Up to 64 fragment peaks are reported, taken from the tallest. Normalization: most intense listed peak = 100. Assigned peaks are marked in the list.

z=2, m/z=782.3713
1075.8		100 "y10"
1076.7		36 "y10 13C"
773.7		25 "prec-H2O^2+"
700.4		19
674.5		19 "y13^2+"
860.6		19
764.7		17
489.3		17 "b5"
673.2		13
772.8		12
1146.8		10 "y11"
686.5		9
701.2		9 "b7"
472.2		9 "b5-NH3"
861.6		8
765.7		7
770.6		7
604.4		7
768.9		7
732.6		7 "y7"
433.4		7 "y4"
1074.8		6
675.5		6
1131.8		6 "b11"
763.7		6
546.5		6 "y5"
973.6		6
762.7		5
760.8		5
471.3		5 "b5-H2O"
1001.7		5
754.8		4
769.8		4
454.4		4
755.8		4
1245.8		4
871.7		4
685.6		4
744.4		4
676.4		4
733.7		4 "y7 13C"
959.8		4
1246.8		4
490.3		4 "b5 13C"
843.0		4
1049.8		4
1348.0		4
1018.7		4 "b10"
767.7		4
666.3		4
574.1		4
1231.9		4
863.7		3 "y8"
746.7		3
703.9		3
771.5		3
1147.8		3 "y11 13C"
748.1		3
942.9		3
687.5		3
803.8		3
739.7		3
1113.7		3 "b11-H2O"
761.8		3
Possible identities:
* SESNAPDMSVLSAQK - 99%
PTMs: none
Elemental formula: C63H106N18O26S
Matched intensity: 51%
Bond coverage: 7 of 14
Measured neutral mass: 1562.728 Da

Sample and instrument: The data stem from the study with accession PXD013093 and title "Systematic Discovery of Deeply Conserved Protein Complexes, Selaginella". In terms of species, the sample is from Selaginella moellendorffii. Digest: trypsin. The mass spectrometer was Orbitrap Fusion Lumos. Fragment tolerance: 0.5 m/z.